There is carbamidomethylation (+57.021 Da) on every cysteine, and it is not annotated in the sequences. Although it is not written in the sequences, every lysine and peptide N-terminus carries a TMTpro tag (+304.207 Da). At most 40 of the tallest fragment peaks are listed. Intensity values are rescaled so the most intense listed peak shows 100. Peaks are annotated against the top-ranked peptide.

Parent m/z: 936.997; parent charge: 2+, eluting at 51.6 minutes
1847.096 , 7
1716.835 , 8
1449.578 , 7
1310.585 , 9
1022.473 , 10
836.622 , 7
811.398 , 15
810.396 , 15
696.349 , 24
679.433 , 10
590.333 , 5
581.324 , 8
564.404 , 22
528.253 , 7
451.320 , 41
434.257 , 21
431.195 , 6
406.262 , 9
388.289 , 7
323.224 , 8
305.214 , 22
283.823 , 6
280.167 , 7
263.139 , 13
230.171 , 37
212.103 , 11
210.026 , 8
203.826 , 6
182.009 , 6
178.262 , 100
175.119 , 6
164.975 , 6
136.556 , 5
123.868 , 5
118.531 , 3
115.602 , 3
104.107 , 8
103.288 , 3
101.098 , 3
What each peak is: 305.214 [whole tag] | 406.262 [a(1)] | 434.257 [b(1)] | 451.320 [y(1)] | 564.404 [y(2)] | 581.324 [b(2)] | 679.433 [y(3)] | 696.349 [b(3)] | 810.396 [b(4)] | 811.398 [b(4) isotope] | 1022.473 [b(6)]
Sequence: EFDNPDTADLK
Reliability: almost certain, 99%
Modified residues: only the fixed ones
Molecular formula: C70[13C]14H131N15[15N]4O28
Backbone bonds with an ion: 8 of 10
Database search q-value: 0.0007
Protein: RCC1 and BTB domain-containing protein 2 (Rcbtb2, Q99LJ7)
Organism: Mus musculus
Order not fixed by the main ion series: P5-D6, T7-A8

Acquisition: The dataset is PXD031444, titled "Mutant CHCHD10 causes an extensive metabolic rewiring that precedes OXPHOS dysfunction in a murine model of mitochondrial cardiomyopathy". The sample under study is from Mus musculus. Sample conditions: material: heart. Proteins were digested with trypsin. Acquisition: HCD on Orbitrap Fusion Lumos.